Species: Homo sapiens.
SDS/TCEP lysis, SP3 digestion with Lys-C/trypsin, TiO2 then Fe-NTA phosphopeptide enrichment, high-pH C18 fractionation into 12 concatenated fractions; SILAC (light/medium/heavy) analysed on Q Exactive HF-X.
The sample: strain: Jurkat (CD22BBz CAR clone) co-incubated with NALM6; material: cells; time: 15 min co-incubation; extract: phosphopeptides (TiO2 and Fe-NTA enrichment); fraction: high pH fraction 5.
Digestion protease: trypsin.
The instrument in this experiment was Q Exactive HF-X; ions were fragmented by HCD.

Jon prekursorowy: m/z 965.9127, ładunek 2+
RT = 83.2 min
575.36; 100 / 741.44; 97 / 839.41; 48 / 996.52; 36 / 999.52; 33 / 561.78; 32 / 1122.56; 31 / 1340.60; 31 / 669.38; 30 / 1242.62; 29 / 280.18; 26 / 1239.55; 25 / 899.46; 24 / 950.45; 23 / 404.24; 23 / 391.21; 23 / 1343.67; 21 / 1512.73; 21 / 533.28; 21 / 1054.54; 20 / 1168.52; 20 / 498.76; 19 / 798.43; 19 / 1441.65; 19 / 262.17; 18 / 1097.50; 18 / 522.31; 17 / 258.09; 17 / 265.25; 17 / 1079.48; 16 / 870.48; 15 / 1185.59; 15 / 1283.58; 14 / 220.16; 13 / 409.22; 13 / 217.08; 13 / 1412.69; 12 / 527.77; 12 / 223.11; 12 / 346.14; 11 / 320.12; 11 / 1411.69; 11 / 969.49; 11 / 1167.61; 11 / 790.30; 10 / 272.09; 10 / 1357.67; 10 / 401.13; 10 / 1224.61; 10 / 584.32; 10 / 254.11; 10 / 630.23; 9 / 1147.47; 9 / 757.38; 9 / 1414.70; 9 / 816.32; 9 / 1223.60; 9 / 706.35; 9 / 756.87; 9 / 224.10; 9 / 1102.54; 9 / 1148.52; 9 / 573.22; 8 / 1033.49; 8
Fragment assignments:
575.36 → y5
839.41 → y7
1097.50 → y9
1283.58 → y10
1340.60 → y11
1441.65 → y12
741.44 → y7-H3PO4
870.48 → y8-H3PO4
950.45 → y8-H2O
999.52 → y9-H3PO4
1079.48 → y9-H2O
1185.59 → y10-H3PO4
1242.62 → y11-H3PO4
1343.67 → y12-H3PO4
272.09 → b3-H2O
401.13 → b4-H2O
573.22 → b6-H2O
630.23 → b7-H2O
816.32 → b8-H2O
217.08 → internal-SE
First choice: DSSEATGWEEPS[Phospho]PPSIR[Label:13C(6)]
Assignment confidence: very high, 98%
Also possible: nothing close
Formula: C72[13C]6H118N21O34P | Monoisotopic mass: 1929.8089 Da | Matched intensity: 44% | Cleavages seen: 6 of 16 | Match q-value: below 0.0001 | Protein: Trinucleotide repeat-containing gene 6C protein (TNRC6C, Q9HCJ0) | Residues: 913-929 | Organism: Homo sapiens | Residues whose order the peaks leave open: D1-A5, P11-S12, P13-R17